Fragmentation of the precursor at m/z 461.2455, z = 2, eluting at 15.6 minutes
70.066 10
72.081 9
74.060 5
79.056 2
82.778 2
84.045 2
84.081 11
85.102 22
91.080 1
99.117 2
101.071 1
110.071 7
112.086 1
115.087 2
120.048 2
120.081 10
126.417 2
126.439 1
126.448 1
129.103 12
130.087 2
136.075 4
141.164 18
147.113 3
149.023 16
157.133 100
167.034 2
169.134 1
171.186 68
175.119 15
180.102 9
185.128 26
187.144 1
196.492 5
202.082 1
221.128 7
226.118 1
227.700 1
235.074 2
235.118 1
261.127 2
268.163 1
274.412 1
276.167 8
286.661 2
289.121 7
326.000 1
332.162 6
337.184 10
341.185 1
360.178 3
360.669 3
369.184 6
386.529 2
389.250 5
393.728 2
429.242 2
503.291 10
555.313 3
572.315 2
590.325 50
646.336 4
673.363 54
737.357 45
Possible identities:
1. AIM[Oxidation]SNLTR (confident)
Modifications: oxidation on M3; Chemical formula: C37H68N12O13S; Mass error: +1.6 ppm; Protein: Glutamate decarboxylase (SMACR_12755, A0A8S8ZNC3); Location: 366-373; Organism: Sordaria macrospora
Fragment matches: 175.119 y1+ | 276.167 y2+ | 389.250 y3+ | 503.291 y4+ | 590.325 y5+ | 737.357 y6+ | 369.184 y6++ | 185.128 b2+ | 332.162 b3+ | 572.315 y5-H2O+ | 286.661 y5-H2O++ | 673.363 y6-CH4SO+ | 337.184 y6-CH4SO++ | 360.178 y6-H2O++ | 360.669 y6-NH3++ | 268.163 b3-CH4SO+ | 157.133 a2+ | 429.242 parent-CH4SO++ | 202.082 int. SN | 235.074 int. M[Oxidation]S | 261.127 int. IM[Oxidation] | 74.060 Imm-T | 112.086 Imm-R-NH3

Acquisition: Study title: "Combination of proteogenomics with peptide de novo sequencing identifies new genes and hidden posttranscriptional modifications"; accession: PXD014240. The biological material was derived from Sordaria macrospora. Sample conditions: strain: R19027 (wild type); genotype: wild type; genome: PRJNA391581; material: mycelium; time: 7 days; medium: BMM liquid medium; method: trypsin digestion, pH 8. The enzyme used for digestion was trypsin.